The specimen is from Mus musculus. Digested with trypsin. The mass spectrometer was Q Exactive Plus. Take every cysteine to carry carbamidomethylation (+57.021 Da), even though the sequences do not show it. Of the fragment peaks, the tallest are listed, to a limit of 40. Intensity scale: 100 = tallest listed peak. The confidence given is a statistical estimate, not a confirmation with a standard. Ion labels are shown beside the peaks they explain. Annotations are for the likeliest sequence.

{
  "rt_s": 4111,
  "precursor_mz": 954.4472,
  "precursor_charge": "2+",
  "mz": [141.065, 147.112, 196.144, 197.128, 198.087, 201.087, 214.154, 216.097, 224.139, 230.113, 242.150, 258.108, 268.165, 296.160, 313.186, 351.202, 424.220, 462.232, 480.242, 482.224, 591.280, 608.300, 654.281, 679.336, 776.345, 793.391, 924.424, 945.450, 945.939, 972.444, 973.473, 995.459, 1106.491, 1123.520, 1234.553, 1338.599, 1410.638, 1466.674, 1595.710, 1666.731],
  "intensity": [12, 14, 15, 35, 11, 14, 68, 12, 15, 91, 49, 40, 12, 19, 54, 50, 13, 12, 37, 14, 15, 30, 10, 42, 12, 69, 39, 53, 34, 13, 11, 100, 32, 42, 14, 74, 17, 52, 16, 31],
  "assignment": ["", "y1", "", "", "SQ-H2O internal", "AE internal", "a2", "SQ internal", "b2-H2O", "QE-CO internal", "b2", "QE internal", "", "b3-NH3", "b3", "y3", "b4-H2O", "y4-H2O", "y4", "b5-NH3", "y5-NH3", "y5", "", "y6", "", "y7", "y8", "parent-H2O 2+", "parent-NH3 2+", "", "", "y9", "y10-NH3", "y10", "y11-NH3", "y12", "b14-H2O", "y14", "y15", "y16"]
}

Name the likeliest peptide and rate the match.
QLAEGASQQAMNAQEGFK [99%]

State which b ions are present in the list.
b2 and b3.

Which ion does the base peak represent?
The m/z 995.459 peak is y9, meaning the last 9 residues (AMNAQEGFK), charge 1+.